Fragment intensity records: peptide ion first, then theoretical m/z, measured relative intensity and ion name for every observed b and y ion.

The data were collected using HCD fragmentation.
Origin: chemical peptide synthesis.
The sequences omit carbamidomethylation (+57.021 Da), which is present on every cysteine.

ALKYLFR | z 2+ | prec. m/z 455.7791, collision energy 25
175.119|48 "y1"
185.128|127 "b2"
313.223|33 "b3"
322.187|69 "y2"
363.719|829 "y5(2+)"
420.261|216 "y6(2+)"
435.271|227 "y3"
476.287|84 "b4"
589.371|29 "b5"
598.335|999 "y4"
726.430|672 "y5"
736.439|16 "b6"
839.514|19 "y6"

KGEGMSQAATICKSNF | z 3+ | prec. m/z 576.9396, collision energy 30
166.086|859 "y1"
186.124|48 "b2"
280.129|53 "y2"
295.634|46 "b6(2+)"
315.166|60 "b3"
359.663|134 "b7(2+)"
372.188|48 "b4"
384.689|143 "y6(2+)"
395.182|282 "b8(2+)"
430.700|38 "b9(2+)"
435.213|61 "y7(2+)"
481.224|186 "b10(2+)"
495.256|260 "y4"
503.228|260 "b5"
506.250|62 "y9(2+)"
590.260|210 "b6"
655.287|999 "y5"
707.826|53 "y13(2+)"
718.319|670 "b7"
725.345|124 "b14(2+)"
768.371|448 "y6"
772.348|63 "y14(2+)"
782.366|232 "b15(2+)"
789.356|702 "b8"
860.393|320 "b9"
869.419|490 "y7"
940.456|155 "y8"
961.441|203 "b10"
1074.525|86 "b11"

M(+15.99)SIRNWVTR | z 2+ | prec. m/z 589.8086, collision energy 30
175.119|999 "y1"
276.167|205 "y2"
375.235|63 "y3"
416.233|58 "y6(2+)"
472.775|64 "y7(2+)"
516.291|219 "y8(2+)"
561.314|212 "y4"
675.357|383 "y5"
804.382|85 "b6"
903.451|281 "b7"
1004.498|356 "b8"

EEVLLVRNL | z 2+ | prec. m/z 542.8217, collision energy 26
132.102|18 "y1"
246.145|45 "y2"
259.092|505 "b2"
307.703|19 "y5(2+)"
358.161|296 "b3"
364.245|61 "y6(2+)"
402.246|371 "y3"
413.779|41 "y7(2+)"
420.253|3 "b7(2+)"
471.245|108 "b4"
477.274|6 "b8(2+)"
478.300|2 "y8(2+)"
501.314|901 "y4"
584.329|43 "b5"
614.398|999 "y5"
727.482|659 "y6"
826.551|304 "y7"
839.499|33 "b7"
953.541|13 "b8"
955.594|12 "y8"

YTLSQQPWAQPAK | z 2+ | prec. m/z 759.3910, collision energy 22
147.113|60 "y1"
218.150|19 "y2"
265.118|150 "b2"
315.203|676 "y3"
378.202|37 "b3"
399.219|5 "y7(2+)"
443.261|164 "y4"
465.234|91 "b4"
514.298|95 "y5"
527.277|30 "y9(2+)"
570.793|59 "y10(2+)"
593.293|119 "b5"
627.336|340 "y11(2+)"
677.859|55 "y12(2+)"
700.378|38 "y6"
721.352|353 "b6"
797.430|999 "y7"
818.404|9 "b7"
925.489|270 "y8"
1004.484|35 "b8"
1053.548|136 "y9"
1075.521|78 "b9"
1140.580|284 "y10"
1203.579|199 "b10"
1253.664|106 "y11"
1300.632|7 "b11"
1354.711|6 "y12"
1371.669|28 "b12"

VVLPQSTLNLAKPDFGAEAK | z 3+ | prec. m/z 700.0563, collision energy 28
147.113|26 "y1"
199.144|685 "b2"
218.150|59 "y2"
312.228|126 "b3"
347.193|8 "y3"
417.703|23 "y8(2+)"
475.251|9 "y5"
481.751|16 "y9(2+)"
517.269|7 "y10(2+)"
622.320|55 "y6"
630.833|12 "y12(2+)"
687.375|8 "y13(2+)"
737.899|25 "y14(2+)"
781.415|149 "y15(2+)"
834.399|150 "y8"
845.444|78 "y16(2+)"
893.970|999 "y17(2+)"
950.512|220 "y18(2+)"
962.494|34 "y9"
1000.047|22 "y19(2+)"
1033.531|37 "y10"
1146.615|9 "y11"
1260.658|15 "y12"
1373.742|8 "y13"
1561.822|8 "y15"

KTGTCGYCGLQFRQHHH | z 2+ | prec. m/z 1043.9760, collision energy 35
156.077|893 "y1"
293.136|448 "y2"
430.195|145 "y3"
605.271|73 "b6"
714.354|175 "y5"
768.334|71 "b7"
861.423|195 "y6"
897.912|422 "b15(2+)"
900.894|77 "y14(2+)"
929.405|287 "y15(2+)"
966.441|999 "b16(2+)"
979.928|320 "y16(2+)"
989.481|224 "y7"
1098.471|98 "b10"
1159.587|285 "y9"
1319.617|117 "y10"

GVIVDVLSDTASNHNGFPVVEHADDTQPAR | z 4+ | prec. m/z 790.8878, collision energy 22
157.097|3 "b2"
175.119|2 "y1"
270.181|30 "b3"
343.209|2 "y3"
369.250|17 "b4"
484.277|14 "b5"
570.257|3 "y10(2+)"
572.315|3 "y5"
583.345|14 "b6"
696.429|10 "b7"
697.659|4 "y19(3+)"
717.852|4 "y13(2+)"
721.339|3 "y20(3+)"
755.021|6 "y21(3+)"
763.382|4 "b22(3+)"
791.386|999 "y14(2+)"
793.363|16 "y22(3+)"
822.374|40 "y23(3+)"
825.403|3 "b24(3+)"
860.069|54 "y24(3+)"
893.092|25 "y25(3+)"
931.434|65 "y26(3+)"
964.457|45 "y27(3+)"
1002.470|4 "y18(2+)"

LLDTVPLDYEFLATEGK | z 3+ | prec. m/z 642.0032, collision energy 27
147.113|241 "y1"
204.134|193 "y2"
227.175|238 "b2"
333.177|107 "y3"
383.211|154 "y7(2+)"
434.225|374 "y4"
505.262|999 "y5"
542.318|232 "b5"
691.846|303 "y12(2+)"
765.414|915 "y7"
894.457|353 "y8"
1030.546|96 "b9"
1172.547|202 "y10"